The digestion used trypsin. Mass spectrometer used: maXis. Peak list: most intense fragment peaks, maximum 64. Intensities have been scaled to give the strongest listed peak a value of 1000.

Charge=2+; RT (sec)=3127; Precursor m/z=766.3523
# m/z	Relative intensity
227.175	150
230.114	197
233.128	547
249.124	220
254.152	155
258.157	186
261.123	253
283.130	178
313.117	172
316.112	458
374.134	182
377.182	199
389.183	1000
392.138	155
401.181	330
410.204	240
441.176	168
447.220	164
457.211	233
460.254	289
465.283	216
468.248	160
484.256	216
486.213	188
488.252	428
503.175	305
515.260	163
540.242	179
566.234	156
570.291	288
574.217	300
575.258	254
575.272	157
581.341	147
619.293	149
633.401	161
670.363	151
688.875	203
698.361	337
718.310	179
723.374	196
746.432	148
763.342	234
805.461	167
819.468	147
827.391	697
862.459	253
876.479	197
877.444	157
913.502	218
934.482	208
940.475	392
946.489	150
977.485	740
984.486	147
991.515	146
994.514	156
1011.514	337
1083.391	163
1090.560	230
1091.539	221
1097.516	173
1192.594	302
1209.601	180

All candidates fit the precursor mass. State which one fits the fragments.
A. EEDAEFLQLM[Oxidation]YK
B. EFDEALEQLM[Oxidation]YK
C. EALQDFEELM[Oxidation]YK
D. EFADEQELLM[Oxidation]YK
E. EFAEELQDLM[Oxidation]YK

The answer is B.

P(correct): 0.99
Peak labels: 457.211 = y3+, 570.291 = y4+, 827.391 = y6+, 940.475 = y7+, 1011.514 = y8+, 392.138 = b3+, 876.479 = y7-CH4SO+, 619.293 = y10-H2O++, 374.134 = b3-H2O+, 503.175 = b4-H2O+, 574.217 = b5-H2O+, 249.124 = a2+, 316.112 = int(DEA), 389.183 = int(QLM[Oxidation])
Likely also present: IITHPNFNGNTLDNDIM[Oxidation]LIK (3+, m/z 767.06): 227.175 = b2+, 465.283 = b4+, 862.459 = y7+, 977.485 = y8+, 1209.601 = b11+